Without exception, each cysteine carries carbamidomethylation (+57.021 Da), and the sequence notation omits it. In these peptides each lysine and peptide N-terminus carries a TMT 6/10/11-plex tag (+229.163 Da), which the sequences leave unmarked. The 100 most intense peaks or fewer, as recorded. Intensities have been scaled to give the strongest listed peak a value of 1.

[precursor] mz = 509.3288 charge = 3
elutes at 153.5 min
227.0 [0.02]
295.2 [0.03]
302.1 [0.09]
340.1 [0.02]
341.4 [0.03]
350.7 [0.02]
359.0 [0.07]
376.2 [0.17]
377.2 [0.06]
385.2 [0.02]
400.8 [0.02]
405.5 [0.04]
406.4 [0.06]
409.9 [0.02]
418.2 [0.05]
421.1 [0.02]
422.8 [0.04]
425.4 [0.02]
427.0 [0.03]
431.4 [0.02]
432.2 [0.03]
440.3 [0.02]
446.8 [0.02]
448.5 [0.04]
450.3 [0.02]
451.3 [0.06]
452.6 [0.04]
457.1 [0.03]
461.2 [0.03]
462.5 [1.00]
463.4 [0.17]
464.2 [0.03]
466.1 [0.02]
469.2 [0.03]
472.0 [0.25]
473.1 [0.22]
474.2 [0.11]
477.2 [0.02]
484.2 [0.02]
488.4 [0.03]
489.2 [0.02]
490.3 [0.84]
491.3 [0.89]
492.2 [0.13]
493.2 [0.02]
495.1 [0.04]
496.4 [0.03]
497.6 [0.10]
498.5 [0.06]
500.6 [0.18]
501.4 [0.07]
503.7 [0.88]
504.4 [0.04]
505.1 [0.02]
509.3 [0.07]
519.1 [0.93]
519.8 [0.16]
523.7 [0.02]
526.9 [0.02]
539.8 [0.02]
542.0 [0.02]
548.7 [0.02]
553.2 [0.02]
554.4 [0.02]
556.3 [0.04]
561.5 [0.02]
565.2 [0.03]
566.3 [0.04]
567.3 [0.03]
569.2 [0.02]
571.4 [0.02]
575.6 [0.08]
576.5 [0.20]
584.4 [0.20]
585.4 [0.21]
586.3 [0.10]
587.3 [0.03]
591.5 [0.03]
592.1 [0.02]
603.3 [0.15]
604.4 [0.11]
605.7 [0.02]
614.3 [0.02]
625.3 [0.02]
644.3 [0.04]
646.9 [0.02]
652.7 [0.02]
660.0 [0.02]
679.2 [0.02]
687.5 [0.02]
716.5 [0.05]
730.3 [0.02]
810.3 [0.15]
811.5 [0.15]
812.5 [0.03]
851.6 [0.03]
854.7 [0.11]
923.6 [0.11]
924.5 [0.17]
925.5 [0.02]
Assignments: 302.1 y3^2; 376.2 y1; 377.2 y1 iso1; 462.5 b7^2; 472.0 y6^2; 490.3 y2; 519.1 b8^2; 519.8 y7-NH3^2 or y7-H2O^2; 566.3 b4-H2O; 584.4 b4; 585.4 y3-H2O; 603.3 y3; 716.5 y4; 810.3 b6; 923.6 b7
Peptide: LAGIPELLNK, near certain, 99%
PTMs: only the fixed ones; Monoisotopic mass: 1524.9645 Da; Precursor error: +0.0 ppm; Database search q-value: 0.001; Protein's organism: Homo sapiens; Stretches of unproven order: L1-I4, P5-E6

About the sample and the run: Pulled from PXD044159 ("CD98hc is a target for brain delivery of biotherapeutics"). The origin of the sample is Homo sapiens. The peptides result from digestion with trypsin. How were the spectra acquired? On Orbitrap Fusion, using CID. The fragment scans are low resolution (about ±0.5 m/z).